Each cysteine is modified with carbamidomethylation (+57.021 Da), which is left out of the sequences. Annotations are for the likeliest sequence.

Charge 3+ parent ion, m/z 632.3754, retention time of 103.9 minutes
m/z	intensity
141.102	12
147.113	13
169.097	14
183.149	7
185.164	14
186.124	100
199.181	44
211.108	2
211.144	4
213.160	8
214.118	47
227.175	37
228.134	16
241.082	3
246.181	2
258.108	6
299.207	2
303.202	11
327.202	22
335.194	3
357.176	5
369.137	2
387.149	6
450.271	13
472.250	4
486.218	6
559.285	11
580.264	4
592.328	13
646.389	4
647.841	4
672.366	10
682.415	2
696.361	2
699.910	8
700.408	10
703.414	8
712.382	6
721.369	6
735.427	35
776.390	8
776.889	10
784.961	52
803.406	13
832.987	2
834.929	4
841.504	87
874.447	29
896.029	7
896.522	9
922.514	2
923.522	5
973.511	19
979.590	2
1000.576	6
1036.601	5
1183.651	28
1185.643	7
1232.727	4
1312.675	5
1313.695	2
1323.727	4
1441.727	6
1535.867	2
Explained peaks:
- y1, 147.113
- y2, 246.181
- y3, 303.202
- y4, 450.271
- y6, 646.389
- y7, 703.414
- y10, 1000.576
- y13^2+, 699.910
- y14^2+, 735.427
- y15^2+, 784.961
- y16^2+, 841.504
- b2, 214.118
- b3, 327.202
- y16-17^2+, 832.987
- a2, 186.124
- a3, 299.207
- internal-VL-28, 185.164
- internal-VL, 213.160
- y13^2+ isotope, 700.408
ID: NVLVALREPSLGPVFGVK
Confidence: secure
Calculated monoisotopic mass: 1894.1040 Da
Precursor error: +0.2 ppm
Matched intensity: 53%
Bond coverage: 11 of 17
Probable second peptide in the scan: LLVQEEPIVAMLSHSTK (3+, m/z 632.35): b2 227.175, y3 335.194, y4 472.250, y5 559.285, y6 672.366, b6 712.382, y7 803.406, y8 874.447, y9 973.511, y11 1183.651, y13 1441.727

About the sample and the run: The peptides come from proteins digested with trypsin.